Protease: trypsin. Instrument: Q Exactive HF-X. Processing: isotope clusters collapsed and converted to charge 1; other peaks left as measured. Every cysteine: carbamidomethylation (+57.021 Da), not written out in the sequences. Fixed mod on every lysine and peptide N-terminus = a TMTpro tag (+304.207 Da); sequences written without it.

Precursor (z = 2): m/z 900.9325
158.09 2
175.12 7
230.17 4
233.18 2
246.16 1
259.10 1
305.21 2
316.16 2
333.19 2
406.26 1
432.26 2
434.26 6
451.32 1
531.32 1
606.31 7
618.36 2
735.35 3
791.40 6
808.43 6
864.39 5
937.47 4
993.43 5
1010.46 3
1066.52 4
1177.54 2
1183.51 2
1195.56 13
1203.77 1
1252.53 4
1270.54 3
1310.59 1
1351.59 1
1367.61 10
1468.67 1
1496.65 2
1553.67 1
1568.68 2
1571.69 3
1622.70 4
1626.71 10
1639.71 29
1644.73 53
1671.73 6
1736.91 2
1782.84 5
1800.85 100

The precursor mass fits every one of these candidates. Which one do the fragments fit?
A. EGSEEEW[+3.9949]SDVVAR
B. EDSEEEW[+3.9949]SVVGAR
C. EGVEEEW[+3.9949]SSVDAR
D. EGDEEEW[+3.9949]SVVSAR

Answer: D
Ion matches (b and y): 5 for A, 4 for B, 5 for C and 20 for D.

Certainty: 90%
Peaks accounted for: 175.12 = y1, 246.16 = y2, 333.19 = y3, 432.26 = y4, 531.32 = y5, 618.36 = y6, 808.43 = y7, 937.47 = y8, 1066.52 = y9, 1195.56 = y10, 1310.59 = y11, 1367.61 = y12, 434.26 = b1, 606.31 = b3, 735.35 = b4, 864.39 = b5, 993.43 = b6, 1183.51 = b7, 1270.54 = b8, 1468.67 = b10, 158.09 = y1-NH3, 316.16 = y3-NH3, 791.40 = y7-NH3, 1177.54 = y10-H2O, 1252.53 = b8-H2O, 1351.59 = b9-H2O, 406.26 = a1, 1800.85 = precursor, 305.21 = whole tag